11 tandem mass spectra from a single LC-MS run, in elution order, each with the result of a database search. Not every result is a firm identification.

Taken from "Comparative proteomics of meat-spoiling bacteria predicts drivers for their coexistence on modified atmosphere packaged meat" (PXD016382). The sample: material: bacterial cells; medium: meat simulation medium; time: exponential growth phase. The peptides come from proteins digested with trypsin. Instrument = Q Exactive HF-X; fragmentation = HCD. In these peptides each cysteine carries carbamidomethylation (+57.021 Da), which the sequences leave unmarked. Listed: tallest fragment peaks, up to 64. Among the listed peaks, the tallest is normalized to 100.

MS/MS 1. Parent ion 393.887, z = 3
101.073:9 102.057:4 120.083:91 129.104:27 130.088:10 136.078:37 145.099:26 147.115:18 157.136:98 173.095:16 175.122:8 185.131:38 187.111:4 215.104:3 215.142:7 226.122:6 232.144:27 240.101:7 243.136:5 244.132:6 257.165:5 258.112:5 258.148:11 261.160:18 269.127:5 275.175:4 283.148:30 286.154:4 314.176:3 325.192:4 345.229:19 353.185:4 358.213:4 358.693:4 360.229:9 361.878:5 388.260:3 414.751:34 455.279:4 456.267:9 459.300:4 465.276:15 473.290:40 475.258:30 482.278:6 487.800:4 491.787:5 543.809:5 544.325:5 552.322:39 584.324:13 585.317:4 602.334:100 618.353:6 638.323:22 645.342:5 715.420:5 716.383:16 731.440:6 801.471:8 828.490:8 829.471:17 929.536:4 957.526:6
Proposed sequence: no peptide assigned

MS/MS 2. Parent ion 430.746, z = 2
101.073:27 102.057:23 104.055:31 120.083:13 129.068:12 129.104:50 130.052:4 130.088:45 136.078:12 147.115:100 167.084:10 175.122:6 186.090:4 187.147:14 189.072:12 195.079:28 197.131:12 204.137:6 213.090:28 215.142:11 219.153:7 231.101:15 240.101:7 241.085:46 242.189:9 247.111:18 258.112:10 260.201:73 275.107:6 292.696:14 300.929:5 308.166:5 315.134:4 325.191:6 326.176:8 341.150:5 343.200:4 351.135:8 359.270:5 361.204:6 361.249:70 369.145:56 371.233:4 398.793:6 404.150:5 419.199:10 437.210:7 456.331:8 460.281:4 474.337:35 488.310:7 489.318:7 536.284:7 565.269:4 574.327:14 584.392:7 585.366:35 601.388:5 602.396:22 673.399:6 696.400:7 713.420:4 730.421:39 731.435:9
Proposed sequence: EEQLTLK - very strong, 98%
PTMs: none
Order not shown by the fragments: none
Assignments: {"y1": 147.115, "y2": 260.201, "y3": 361.249, "y4": 474.337, "y5": 602.396, "y6": 731.435, "y1-H2O": 129.104, "y1-NH3": 130.088, "y2-H2O": 242.189, "y5-NH3": 585.366, "y5-H2O^2": 292.696, "b2-H2O": 241.085, "b3-H2O": 369.145, "a1": 102.057, "a2": 231.101, "int. LT-CO": 187.147, "int. LT-H2O": 197.131, "int. LT": 215.142, "int. EQ-H2O": 240.101, "int. EQ": 258.112, "int. QLT-H2O": 325.191, "int. QLT": 343.200, "Q immonium": 101.073}

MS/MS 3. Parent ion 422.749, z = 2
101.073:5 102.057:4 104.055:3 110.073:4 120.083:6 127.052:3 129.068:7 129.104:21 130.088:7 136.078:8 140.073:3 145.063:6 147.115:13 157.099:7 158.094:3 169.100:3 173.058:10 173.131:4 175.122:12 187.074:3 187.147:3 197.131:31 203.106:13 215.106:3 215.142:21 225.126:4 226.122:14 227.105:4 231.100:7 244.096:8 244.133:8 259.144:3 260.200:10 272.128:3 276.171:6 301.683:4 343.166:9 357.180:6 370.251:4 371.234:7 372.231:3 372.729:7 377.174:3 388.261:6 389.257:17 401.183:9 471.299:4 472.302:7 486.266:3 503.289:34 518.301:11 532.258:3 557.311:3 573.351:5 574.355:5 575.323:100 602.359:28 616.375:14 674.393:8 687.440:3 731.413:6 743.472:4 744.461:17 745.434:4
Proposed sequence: EIVDQIK - strong, 90%
PTMs: none
Protein match: DNA topoisomerase 1 (topA, A0A1D2KVS2)
Residues: 226-232
Order not shown by the fragments: E1-I2
Assignments: {"y1": 147.115, "y2": 260.200, "y3": 388.261, "y4": 503.289, "y5": 602.359, "y5^2": 301.683, "y1-H2O": 129.104, "y1-NH3": 130.088, "y3-H2O": 370.251, "y3-NH3": 371.234, "y4-NH3": 486.266, "b2-H2O": 225.126, "a1": 102.057, "a2": 215.142, "int. VDQ": 343.166, "int. DQI": 357.180, "Q immonium": 101.073}

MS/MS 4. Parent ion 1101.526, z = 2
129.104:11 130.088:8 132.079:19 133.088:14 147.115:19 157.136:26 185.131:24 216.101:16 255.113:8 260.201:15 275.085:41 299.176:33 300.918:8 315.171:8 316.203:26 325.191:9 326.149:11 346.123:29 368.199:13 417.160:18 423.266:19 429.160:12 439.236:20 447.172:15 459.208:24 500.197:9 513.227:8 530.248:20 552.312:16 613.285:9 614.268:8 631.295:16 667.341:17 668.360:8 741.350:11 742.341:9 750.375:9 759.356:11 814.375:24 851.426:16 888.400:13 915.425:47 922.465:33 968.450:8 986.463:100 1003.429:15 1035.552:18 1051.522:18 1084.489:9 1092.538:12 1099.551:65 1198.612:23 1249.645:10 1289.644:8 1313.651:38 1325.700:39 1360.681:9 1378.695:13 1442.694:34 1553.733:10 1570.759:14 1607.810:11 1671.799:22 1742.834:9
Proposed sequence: no confident match

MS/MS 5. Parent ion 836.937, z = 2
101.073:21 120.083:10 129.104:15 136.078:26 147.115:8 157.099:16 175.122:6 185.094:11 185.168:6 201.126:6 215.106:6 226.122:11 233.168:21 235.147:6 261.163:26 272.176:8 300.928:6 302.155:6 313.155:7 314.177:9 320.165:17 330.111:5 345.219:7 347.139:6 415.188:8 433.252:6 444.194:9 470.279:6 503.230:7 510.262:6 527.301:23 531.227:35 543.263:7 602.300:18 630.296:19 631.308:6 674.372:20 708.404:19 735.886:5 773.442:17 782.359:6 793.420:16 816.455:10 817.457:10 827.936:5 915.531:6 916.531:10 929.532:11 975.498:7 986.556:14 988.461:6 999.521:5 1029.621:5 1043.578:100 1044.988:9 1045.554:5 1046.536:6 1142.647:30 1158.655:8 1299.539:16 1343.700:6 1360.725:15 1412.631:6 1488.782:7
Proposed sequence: no reliable match

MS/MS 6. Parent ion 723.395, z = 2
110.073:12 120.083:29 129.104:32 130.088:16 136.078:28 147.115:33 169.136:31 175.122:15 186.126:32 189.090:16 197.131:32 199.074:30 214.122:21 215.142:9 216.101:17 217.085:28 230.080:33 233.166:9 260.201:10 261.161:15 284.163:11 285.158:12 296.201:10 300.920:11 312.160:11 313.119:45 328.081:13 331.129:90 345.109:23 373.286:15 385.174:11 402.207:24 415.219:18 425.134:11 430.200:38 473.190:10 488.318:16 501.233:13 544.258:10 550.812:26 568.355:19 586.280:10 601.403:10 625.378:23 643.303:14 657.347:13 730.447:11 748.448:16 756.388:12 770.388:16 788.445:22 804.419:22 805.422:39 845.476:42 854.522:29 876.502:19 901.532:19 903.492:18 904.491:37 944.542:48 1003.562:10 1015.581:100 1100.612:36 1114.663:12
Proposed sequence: no peptide assigned

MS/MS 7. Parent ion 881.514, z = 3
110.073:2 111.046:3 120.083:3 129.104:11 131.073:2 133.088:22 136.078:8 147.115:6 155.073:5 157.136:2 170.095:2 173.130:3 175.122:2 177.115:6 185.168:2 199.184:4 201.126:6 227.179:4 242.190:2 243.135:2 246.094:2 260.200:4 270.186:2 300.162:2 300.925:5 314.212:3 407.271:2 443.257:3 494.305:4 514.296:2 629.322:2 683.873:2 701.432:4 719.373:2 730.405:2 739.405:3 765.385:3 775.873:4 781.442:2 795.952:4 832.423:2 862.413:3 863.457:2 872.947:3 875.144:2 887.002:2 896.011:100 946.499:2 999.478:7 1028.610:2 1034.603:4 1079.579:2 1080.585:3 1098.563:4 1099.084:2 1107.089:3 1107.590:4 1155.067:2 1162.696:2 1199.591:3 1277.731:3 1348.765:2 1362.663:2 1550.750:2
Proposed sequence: none found

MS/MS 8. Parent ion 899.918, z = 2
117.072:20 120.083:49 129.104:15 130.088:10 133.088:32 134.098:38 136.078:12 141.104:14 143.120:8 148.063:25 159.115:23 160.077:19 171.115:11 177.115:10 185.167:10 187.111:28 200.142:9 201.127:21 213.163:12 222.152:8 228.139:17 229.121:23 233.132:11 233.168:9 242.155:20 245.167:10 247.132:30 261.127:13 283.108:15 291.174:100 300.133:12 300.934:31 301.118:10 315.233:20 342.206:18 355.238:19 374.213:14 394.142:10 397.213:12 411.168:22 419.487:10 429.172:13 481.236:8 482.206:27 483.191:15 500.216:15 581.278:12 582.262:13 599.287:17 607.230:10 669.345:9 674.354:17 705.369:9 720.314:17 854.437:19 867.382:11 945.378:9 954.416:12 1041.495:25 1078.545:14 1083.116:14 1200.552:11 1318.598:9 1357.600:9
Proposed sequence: unassigned

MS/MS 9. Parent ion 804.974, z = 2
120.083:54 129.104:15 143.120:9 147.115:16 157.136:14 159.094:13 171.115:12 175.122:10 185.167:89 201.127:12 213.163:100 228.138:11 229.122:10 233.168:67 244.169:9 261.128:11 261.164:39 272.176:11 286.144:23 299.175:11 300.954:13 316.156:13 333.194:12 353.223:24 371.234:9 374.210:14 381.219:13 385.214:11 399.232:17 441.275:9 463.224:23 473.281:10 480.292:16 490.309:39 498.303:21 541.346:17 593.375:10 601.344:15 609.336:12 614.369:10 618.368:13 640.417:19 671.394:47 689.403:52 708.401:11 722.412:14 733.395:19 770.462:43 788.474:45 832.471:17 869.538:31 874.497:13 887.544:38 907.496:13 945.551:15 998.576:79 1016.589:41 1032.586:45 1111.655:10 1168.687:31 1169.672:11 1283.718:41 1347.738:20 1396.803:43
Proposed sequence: unknown

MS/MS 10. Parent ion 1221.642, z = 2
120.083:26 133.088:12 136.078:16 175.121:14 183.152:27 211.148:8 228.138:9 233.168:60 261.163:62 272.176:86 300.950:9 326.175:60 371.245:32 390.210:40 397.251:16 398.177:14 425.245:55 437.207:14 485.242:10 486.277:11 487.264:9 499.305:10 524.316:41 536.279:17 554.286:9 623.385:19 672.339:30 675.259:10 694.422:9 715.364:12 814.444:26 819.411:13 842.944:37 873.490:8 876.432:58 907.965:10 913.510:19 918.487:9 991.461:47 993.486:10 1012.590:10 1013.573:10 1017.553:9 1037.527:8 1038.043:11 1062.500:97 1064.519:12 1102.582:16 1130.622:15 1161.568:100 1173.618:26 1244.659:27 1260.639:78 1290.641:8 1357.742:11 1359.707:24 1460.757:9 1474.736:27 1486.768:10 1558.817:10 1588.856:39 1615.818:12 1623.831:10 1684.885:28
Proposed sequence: no reliable match

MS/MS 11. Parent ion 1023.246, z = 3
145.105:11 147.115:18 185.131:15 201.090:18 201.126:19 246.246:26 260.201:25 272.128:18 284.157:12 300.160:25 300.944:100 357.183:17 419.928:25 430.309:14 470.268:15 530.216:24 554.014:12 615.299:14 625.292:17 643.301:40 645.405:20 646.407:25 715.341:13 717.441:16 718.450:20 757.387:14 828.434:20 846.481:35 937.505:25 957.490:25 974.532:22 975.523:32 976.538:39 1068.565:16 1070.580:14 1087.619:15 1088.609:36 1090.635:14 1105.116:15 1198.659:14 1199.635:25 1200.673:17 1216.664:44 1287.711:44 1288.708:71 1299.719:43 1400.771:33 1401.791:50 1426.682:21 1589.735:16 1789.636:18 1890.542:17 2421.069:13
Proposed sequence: no confident match